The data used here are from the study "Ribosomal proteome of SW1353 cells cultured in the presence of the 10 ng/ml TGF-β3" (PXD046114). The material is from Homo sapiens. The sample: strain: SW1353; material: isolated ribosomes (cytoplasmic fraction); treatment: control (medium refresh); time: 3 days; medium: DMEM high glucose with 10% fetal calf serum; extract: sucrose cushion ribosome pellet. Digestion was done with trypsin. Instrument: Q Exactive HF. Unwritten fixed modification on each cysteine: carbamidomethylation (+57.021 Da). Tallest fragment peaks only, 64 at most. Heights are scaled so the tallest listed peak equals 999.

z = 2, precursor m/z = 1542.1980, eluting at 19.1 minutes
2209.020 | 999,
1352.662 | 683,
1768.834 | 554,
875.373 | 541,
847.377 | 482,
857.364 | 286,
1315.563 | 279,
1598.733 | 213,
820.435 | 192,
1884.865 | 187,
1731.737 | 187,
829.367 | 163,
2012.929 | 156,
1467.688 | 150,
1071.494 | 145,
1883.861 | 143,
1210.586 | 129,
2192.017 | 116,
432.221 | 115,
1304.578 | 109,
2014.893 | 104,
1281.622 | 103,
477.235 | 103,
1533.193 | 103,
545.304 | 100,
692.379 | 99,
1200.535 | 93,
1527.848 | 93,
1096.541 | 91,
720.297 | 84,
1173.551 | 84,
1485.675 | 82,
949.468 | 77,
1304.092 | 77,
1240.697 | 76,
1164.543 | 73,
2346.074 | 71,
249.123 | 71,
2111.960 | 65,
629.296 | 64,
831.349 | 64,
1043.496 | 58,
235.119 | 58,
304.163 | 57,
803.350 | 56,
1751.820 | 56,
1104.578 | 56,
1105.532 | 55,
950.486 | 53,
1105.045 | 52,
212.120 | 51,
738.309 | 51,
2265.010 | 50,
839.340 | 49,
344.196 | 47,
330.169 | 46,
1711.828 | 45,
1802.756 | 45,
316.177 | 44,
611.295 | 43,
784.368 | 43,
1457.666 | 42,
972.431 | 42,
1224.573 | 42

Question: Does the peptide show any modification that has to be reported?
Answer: No reportable modification.

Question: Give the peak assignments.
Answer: y(2) +ER 304.163, y(3) +Q 432.221, y(4) +L 545.304, y(5) +F 692.379, y(6) +Q 820.435, y(7) +E 949.468, y(8) +F 1096.541, y(9) +N 1210.586, y(10) +A 1281.622, y(11) +A 1352.662, y(12) +D 1467.688, y(13) +M 1598.733, y(14) +I 1711.828, y(15) +G 1768.834, y(16) +D 1883.861, y(17) +E 2012.929, y(18) +V 2111.960, y(19) +P 2209.020, y(20) +H 2346.074, y(20)++ 1173.551, y(22)++ +CT 1304.092, b(2) +FT 249.123, b(4) +LD 477.235, b(6) +CT 738.309, b(7) +H 875.373, b(8) +P 972.431, b(9) +V 1071.494, b(10) +E 1200.535, b(11) +D 1315.563, b(13) +GI 1485.675, b(15) +MD 1731.737, b(16) +A 1802.756, y(15)-NH3 1751.820, y(19)-NH3 2192.017, y(20)-H2O++ 1164.543, b(3)-H2O 344.196, b(6)-H2O 720.297, b(7)-H2O 857.364, a(7) 847.377, a(9) 1043.496, a(13) 1457.666, prec-H2O++ 1533.193, internal HP 235.119, internal TLD 330.169, y(16) 13C 1884.865

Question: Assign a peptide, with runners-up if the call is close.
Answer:
1) FTLDCTHPVEDGIMDAANFEQFLQER	confident

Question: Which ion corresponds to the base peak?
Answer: m/z: 2209.020 | Ion: y(19) | Description: the last 19 residues (PVEDGIMDAANFEQFLQER), charge 1+

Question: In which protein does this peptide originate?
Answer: Large ribosomal subunit protein eL22 (RPL22, P35268), residues 21 to 46.